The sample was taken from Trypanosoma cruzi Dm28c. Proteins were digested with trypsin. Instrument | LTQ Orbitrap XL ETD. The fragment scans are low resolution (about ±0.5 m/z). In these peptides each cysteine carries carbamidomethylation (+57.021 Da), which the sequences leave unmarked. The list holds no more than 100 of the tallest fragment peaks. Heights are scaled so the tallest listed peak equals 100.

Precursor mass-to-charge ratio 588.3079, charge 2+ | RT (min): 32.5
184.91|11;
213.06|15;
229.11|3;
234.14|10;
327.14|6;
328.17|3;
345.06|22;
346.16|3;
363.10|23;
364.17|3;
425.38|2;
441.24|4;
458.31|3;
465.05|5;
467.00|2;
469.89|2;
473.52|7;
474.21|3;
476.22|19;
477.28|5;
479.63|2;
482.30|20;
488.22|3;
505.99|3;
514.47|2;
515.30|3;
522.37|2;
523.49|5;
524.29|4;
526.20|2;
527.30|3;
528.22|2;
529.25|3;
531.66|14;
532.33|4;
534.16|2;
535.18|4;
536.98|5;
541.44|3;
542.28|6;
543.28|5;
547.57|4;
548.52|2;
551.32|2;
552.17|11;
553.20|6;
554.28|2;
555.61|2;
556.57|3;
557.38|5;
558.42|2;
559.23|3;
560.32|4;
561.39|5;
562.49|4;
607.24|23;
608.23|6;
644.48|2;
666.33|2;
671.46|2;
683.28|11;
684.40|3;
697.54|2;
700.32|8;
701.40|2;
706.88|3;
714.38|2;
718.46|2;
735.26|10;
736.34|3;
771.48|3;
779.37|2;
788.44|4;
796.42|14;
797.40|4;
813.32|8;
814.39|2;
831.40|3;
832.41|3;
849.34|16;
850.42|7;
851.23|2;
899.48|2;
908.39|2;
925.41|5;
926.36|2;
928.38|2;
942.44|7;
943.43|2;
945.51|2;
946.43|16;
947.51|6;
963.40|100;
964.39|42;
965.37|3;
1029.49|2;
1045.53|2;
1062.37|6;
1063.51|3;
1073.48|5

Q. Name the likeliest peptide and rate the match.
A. IVNNQMIESK, secure, 99%

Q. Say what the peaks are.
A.
b2+	213.06
y2+	234.14
b3+	327.14
y3-H2O+	345.06
y3+	363.10
y3+ iso1	364.17
b4+	441.24
y4+	476.22
y4+ iso1	477.28
y8++	482.30
y9++	531.66
b5-NH3+	552.17
y5+	607.24
y5+ iso1	608.23
b6-NH3+	683.28
b6-NH3+ iso1	684.40
b6+	700.32
b6+ iso1	701.40
y6+	735.26
y6+ iso1	736.34
b7-NH3+	796.42
b7-NH3+ iso1	797.40
b7+	813.32
b7+ iso1	814.39
y7-H2O+	831.40
y7+	849.34
y7+ iso1	850.42
b8-NH3+	925.41
b8-NH3+ iso1	926.36
b8+	942.44
b8+ iso1	943.43
y8-NH3+	946.43
y8-NH3+ iso1	947.51
y8+	963.40
y8+ iso1	964.39
b9+	1029.49
y9+	1062.37
y9+ iso1	1063.51